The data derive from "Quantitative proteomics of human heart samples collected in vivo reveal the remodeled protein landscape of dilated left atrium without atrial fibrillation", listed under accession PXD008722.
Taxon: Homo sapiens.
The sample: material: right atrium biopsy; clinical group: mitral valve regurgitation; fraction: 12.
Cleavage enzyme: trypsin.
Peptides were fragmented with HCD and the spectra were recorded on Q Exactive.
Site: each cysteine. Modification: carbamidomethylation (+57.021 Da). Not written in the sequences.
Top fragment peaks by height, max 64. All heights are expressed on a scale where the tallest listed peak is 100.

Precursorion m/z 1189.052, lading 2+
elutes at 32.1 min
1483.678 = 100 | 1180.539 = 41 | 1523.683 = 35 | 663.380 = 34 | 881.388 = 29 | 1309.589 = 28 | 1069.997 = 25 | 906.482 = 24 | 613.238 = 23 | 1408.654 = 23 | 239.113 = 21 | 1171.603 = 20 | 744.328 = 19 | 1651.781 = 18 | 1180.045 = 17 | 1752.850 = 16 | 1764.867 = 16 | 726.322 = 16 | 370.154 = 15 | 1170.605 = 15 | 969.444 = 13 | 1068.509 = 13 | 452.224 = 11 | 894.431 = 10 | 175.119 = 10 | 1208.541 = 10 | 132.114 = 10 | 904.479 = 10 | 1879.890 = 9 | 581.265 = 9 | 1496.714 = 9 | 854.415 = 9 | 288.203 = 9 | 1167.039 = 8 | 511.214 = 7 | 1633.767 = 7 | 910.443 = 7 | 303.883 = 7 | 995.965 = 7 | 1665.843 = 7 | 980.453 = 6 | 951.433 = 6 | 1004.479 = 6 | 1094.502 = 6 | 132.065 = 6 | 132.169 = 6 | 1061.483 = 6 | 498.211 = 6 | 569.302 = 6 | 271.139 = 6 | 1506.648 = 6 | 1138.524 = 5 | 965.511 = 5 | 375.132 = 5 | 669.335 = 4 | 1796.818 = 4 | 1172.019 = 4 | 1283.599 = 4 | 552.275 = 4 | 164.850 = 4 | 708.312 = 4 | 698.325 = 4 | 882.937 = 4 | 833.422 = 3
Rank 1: THMQDLKDVTNNVHYENYR, probability 99%
Modifications: none
Chemical formula: C101H153N31O34S
Calculated mass: 2376.0917 Da
Backbone bonds with an ion: 17 of 18
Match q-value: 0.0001
Protein: Septin-7 (SEPTIN7, Q16181)
Protein positions: 292-310
Taxon: Homo sapiens
Measured neutral mass: 2376.089 Da
Residues the ladder does not order: N17-Y18
Peak labels: 175.119 (y1) | 239.113 (b2) | 370.154 (b3) | 375.132 (int. MQD) | 452.224 (y3) | 498.211 (b4) | 581.265 (y4) | 613.238 (b5) | 698.325 (a6) | 708.312 (b6-18) | 726.322 (b6) | 744.328 (y5) | 854.415 (b7) | 881.388 (y6) | 882.937 (y14^2+) | 951.433 (b8-18) | 969.444 (b8) | 980.453 (y7) | 995.965 (y16-17^2+) | 1004.479 (y16^2+) | 1061.483 (y17-17^2+) | 1068.509 (b9) | 1069.997 (y17^2+) | 1094.502 (y8) | 1138.524 (y18^2+) | 1180.045 (prec-18^2+) | 1180.539 (prec-17^2+) | 1208.541 (y9) | 1283.599 (b11) | 1309.589 (y10) | 1408.654 (y11) | 1496.714 (b13) | 1506.648 (y12-17) | 1523.683 (y12) | 1633.767 (b14) | 1651.781 (y13) | 1764.867 (y14) | 1796.818 (b15) | 1879.890 (y15)